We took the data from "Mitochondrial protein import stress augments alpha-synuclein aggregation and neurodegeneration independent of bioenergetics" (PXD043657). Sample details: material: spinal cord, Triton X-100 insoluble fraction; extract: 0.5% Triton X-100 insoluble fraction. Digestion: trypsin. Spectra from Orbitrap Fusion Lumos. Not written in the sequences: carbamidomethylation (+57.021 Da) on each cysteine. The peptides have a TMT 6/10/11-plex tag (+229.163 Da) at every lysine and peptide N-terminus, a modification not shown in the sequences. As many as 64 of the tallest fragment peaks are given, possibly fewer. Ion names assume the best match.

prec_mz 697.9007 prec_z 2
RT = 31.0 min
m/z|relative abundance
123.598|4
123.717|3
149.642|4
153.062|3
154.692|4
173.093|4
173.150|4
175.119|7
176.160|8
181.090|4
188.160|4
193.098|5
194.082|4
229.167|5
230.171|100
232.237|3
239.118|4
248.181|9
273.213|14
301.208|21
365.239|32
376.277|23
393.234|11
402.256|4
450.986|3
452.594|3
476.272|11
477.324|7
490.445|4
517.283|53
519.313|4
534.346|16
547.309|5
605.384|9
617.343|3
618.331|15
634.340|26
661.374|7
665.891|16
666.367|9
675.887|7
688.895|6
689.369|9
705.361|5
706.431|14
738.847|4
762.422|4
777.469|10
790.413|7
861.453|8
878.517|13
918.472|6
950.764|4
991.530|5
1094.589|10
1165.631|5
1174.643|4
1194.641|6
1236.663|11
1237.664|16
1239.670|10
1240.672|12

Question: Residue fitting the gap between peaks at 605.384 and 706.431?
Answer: The two peaks differ by 101.047; this matches threonine (T), residue mass 101.048.

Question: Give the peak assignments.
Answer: 376.277 is y1 | 477.324 is y2 | 534.346 is y3 | 605.384 is y4 | 706.431 is y5 | 777.469 is y6 | 878.517 is y7 | 1094.589 is y9 | 301.208 is b1 | 402.256 is b2 | 517.283 is b3 | 618.331 is b4 | 689.369 is b5 | 790.413 is b6 | 861.453 is b7 | 918.472 is b8 | 273.213 is a1 | 661.374 is a5 | 762.422 is a6 | 688.895 is parent-H2O^2 | 230.171 is tag ion

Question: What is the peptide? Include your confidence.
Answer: ATDTATAGTK
Est. probability: 0.99

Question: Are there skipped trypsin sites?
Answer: Zero.

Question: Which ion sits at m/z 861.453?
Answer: Ion b7 is the peak at m/z 861.453: the first 7 residues (ATDTATA), charge 1+.

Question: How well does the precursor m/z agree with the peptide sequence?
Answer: The error is +3.6 ppm relative to the theoretical m/z of 697.8982.